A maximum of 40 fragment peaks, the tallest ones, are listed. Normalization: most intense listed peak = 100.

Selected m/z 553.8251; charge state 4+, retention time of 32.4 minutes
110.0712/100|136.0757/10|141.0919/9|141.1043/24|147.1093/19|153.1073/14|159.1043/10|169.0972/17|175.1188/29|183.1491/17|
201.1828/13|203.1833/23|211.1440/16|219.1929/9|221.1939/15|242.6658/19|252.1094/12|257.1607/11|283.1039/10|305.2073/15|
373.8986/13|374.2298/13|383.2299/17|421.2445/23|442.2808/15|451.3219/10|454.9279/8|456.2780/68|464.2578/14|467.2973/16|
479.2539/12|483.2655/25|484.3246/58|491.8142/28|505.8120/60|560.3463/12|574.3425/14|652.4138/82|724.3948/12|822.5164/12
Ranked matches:
#1 [iTRAQ8plex]-C[Propionamide]K[iTRAQ8plex]VHNEGLPAPIVR 0.90
Molecular formula: C84[13C]14H166N28[15N]2O25S
Mass error: -2.6 ppm
Precursor neutral mass: 2211.271 Da
Fragment assignments: 110.0712 (immonium H) | 652.4138 (y_6) | 456.2780 (b_2^2) | 505.8120 (b_3^2) | 484.3246 (y_4) | 175.1188 (y_1) | 483.2655 (b_7^3) | 421.2445 (b_5^3) | 242.6658 (y_4^2) | 169.0972 (int PA) | 183.1491 (int LP-28) | 383.2299 (b_4^3) | 211.1440 (int LP) | 467.2973 (y_4-17) | 574.3425 (b_4^2) | 464.2578 (b_6^3) | 724.3948 (b_7^2) | 479.2539 (b_1) | 822.5164 (y_8) | 252.1094 (int HN) | 257.1607 (y_2-17)

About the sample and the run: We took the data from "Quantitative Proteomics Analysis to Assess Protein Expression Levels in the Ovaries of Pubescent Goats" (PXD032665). Source species: Capra hircus. Sample details: strain: Anhui white goat; material: ovary; itraq mix: prepubertal and pubertal ovaries. Proteins were cut into peptides with trypsin. Acquisition instrument: Q Exactive HF.